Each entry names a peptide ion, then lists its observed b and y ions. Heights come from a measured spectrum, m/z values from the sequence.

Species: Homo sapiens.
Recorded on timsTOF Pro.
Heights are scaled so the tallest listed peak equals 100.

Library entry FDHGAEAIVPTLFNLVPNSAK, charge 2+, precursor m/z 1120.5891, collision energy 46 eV
516.278/75 "y5+"|528.220/49 "b5+"|615.346/64 "y6+"|728.300/49 "b7+"|841.384/62 "b8+"|
842.473/89 "y8+"|940.452/100 "b9+"|989.541/45 "y9+"|1138.553/51 "b11+"|1300.726/30 "y12+"

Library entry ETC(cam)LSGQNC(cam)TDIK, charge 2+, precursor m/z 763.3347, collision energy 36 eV
260.197/100 "y2+"|391.128/53 "b3+"|504.212/58 "b4+"|750.345/40 "y6+"|776.324/34 "b7+"|
935.425/36 "y8+"|1022.457/51 "y9+"|1050.398/35 "b9+"|1135.541/10 "y10+"

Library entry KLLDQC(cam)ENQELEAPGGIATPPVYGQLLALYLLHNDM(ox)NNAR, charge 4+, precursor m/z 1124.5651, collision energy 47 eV
355.270/47 "b3+"|360.199/40 "y3+"|470.297/27 "b4+"|565.269/42 "b9++"|598.356/38 "b5+"|
621.277/18 "y5+"|629.790/97 "b10++"|686.332/53 "b11++"|736.304/17 "y6+"|750.854/100 "b12++"|
758.387/66 "b6+"|786.372/59 "b13++"|837.425/38 "y14++"|850.347/42 "y7+"|863.409/20 "b15++"|
887.429/13 "b7+"|891.920/42 "b16++"|948.462/45 "b17++"|987.406/52 "y8+"|1001.472/29 "b8+"|
1034.504/30 "b19++"|1100.490/37 "y9+"|1117.573/45 "y19++"|1129.531/46 "b9+"|1131.557/23 "b21++"|
1166.099/38 "y20++"|1213.574/51 "y10+"|1214.626/47 "y21++"|1258.573/20 "b10+"|1265.150/88 "y22++"|
1300.668/16 "y23++"|1357.210/40 "y24++"|1371.657/8 "b11+"|1385.721/16 "y25++"|1462.758/19 "y27++"|
1500.700/9 "b12+"|1571.737/36 "b13+"

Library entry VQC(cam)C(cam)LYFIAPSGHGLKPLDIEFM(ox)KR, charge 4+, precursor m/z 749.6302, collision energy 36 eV
228.134/27 "b2+"|388.165/38 "b3+"|548.196/33 "b4+"|582.808/24 "y9++"|597.318/41 "y4+"|
661.280/44 "b5+"|726.360/100 "y5+"|800.437/54 "y13++"|824.343/10 "b6+"|828.948/91 "y14++"|
839.444/74 "y6+"|872.464/14 "y15++"|920.991/93 "y16++"|954.471/10 "y7+"|956.509/77 "y17++"|
971.411/50 "b7+"|1013.051/72 "y18++"|1084.495/24 "b8+"|1086.585/56 "y19++"|1164.608/23 "y9+"|
1168.117/11 "y20++"|1224.659/36 "y21++"

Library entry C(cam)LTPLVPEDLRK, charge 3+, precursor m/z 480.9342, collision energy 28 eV
266.166/14 "y4++"|274.122/7 "b2+"|303.214/11 "y2+"|375.170/17 "b3+"|379.214/18 "y6++"|
416.298/31 "y3+"|428.748/13 "y7++"|472.222/23 "b4+"|531.325/14 "y4+"|585.307/13 "b5+"|
660.367/35 "y5+"|684.375/2 "b6+"|757.420/100 "y6+"|856.489/8 "y7+"|969.573/8 "y8+"|
1066.625/3 "y9+"

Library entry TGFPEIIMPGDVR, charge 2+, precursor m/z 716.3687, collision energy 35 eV
274.187/100 "y2+"|389.214/84 "y3+"|674.329/44 "y6+"|787.413/93 "y7+"|900.497/48 "y8+"|
1029.540/71 "y9+"|1126.593/72 "y10+"

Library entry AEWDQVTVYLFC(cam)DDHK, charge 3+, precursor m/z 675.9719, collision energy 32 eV
284.172/77 "y2+"|399.199/28 "y3+"|411.166/100 "y6++"|502.193/47 "b4+"|514.226/30 "y4+"|
549.240/80 "y8++"|630.252/18 "b5+"|649.298/41 "y10++"|674.256/72 "y5+"|729.320/62 "b6+"|
762.861/46 "y12++"|820.375/69 "y13++"|821.325/35 "y6+"|913.414/54 "y14++"|929.436/59 "b8+"|
934.409/50 "y7+"|1092.500/39 "b9+"|1097.472/49 "y8+"|1196.541/46 "y9+"|1297.588/43 "y10+"

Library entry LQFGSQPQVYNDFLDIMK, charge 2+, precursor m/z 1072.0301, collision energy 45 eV
242.150/91 "b2+"|278.153/78 "y2+"|389.218/100 "b3+"|391.237/32 "y3+"|446.240/100 "b4+"|
506.264/57 "y4+"|533.272/68 "b5+"|619.348/62 "y5+"|661.330/97 "b6+"|758.383/73 "b7+"|
766.417/19 "y6+"|881.444/13 "y7+"|886.442/30 "b8+"|985.510/83 "b9+"|995.487/82 "y8+"|
1148.573/86 "b10+"|1158.550/64 "y9+"|1257.618/57 "y10+"|1262.616/13 "b11+"|1377.643/36 "b12+"|
1482.730/31 "y12+"|1697.820/27 "y14+"

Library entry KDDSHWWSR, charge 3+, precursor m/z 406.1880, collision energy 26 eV
262.151/29 "y2+"|292.127/22 "b5++"|359.156/29 "b3+"|386.188/41 "y5++"|429.704/39 "y6++"|
446.188/33 "b4+"|448.230/63 "y3+"|478.206/23 "b7++"|487.217/30 "y7++"|544.731/55 "y8++"|
583.247/38 "b5+"|634.310/100 "y4+"|771.369/17 "y5+"|973.427/10 "y7+"

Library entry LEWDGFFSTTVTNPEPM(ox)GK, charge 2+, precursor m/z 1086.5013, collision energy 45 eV
243.134/37 "b2+"|351.170/26 "y3+"|429.213/28 "b3+"|448.222/100 "y4+"|544.240/50 "b4+"|
601.262/30 "b5+"|674.318/90 "y6+"|748.330/39 "b6+"|788.361/33 "y7+"|889.408/83 "y8+"|
895.398/16 "b7+"|982.430/25 "b8+"|988.477/5 "y9+"|1083.478/20 "b9+"|1089.525/38 "y10+"|
1184.526/21 "b10+"|1190.572/36 "y11+"|1277.604/11 "y12+"|1283.594/11 "b11+"|1384.642/6 "b12+"|
1424.673/37 "y13+"|1498.685/7 "b13+"|1595.738/7 "b14+"|1628.762/14 "y15+"

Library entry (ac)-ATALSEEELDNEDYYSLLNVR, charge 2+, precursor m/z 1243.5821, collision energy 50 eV
274.187/100 "y2+"|286.140/43 "b3+"|388.230/45 "y3+"|399.224/77 "b4+"|486.256/53 "b5+"|
501.314/49 "y4+"|614.398/64 "y5+"|701.430/51 "y6+"|744.341/66 "b7+"|864.494/24 "y7+"|
873.384/43 "b8+"|986.468/11 "b9+"|1027.557/40 "y8+"|1142.584/47 "y9+"|1215.538/40 "b11+"|
1385.670/22 "y11+"|1613.781/11 "y13+"